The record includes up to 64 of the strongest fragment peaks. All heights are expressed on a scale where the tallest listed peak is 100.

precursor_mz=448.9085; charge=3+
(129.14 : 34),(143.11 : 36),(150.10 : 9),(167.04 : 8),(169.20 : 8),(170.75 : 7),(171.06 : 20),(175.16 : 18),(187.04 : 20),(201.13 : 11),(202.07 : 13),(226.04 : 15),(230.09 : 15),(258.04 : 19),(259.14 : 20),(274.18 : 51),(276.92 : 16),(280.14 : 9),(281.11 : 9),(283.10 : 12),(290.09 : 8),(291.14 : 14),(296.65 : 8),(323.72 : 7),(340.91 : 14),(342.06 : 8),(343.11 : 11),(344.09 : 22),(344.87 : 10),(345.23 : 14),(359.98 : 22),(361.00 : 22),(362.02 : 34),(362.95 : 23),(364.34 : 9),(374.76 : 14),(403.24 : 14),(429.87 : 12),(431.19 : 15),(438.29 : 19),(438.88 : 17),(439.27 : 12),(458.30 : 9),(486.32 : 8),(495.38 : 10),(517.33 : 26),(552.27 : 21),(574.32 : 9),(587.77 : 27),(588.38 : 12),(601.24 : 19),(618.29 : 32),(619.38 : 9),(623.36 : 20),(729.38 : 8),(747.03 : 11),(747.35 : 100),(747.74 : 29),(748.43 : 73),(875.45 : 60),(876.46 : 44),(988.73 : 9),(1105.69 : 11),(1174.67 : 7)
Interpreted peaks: 175.16 y1 | 274.18 y2 | 403.24 y3 | 202.07 y3²⁺ | 517.33 y4 | 259.14 y4²⁺ | 618.29 y5 | 747.35 y6 | 875.45 y7 | 438.29 y7²⁺ | 552.27 y9²⁺ | 1174.67 y10 | 587.77 y10²⁺ | 623.36 y11²⁺ | 171.06 b2 | 364.34 b7²⁺ | 601.24 y5-NH3 | 729.38 y6-H2O | 143.11 a2 | 619.38 y5 M+1
Possible peptides: {"VAADLKETNEVR": "99%"}
Elemental formula: C56H97N17O21
Explained intensity: 43%
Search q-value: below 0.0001
Protein match: Uncharacterized protein (Tery_0600, Q118N0)
Location: 132-143
Neutral mass: 1343.704 Da

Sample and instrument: The sample was taken from Trichodesmium erythraeum IMS101. Conditions of this sample: strain: IMS101. Digestion was done with trypsin. The mass spectrometer was Orbitrap Fusion. Fragments were measured at unit resolution, so match them within 0.5 m/z.